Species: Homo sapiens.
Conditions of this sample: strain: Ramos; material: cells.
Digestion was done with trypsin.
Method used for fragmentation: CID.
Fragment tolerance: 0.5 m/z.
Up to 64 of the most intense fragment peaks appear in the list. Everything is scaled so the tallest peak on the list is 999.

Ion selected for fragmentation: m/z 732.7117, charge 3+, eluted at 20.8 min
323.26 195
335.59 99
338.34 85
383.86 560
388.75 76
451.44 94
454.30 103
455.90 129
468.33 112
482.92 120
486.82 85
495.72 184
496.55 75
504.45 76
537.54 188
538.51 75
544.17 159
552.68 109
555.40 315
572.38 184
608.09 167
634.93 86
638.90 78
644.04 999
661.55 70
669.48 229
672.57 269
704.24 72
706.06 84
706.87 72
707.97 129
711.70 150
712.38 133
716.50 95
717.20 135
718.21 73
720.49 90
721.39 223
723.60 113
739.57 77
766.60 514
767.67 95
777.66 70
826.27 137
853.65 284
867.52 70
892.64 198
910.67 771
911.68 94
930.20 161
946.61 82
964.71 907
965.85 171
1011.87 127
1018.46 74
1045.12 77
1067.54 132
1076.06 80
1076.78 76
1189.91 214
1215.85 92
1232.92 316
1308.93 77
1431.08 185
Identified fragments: 338.34 y2, 572.38 y4, 669.48 y5, 335.59 y5 2+, 766.60 y6, 383.86 y6 2+, 867.52 y7, 964.71 y8, 482.92 y8 2+, 1189.91 y10, 644.04 y11 2+, 672.57 y12 2+, 468.33 b1, 555.40 b2, 739.57 b4, 853.65 b5, 910.67 b6, 504.45 b7 2+, 1232.92 b9, 1431.08 b11, 930.20 b15 2+, 1011.87 b16 2+, 537.54 b2-H2O, 892.64 b6-H2O, 544.17 b8-H2O 2+, 608.09 b9-H2O 2+, 538.51 b2-H2O 13C, 767.67 y6 13C, 911.68 b6 13C, 965.85 y8 13C
Top candidate: [+304.2071]-YSPSNGPPQPTPPPHYR (almost certain)
Molecular formula: C94[13C]7H147N25[15N]2O28
Calculated mass: 2195.1084 Da
Intensity explained: 69%
Bonds covered: 13 of 16
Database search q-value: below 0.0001
Taxon: Homo sapiens
Measured neutral mass: 2195.113 Da
Residues the ladder does not order: P3-S4, P8-Q9, P14-H15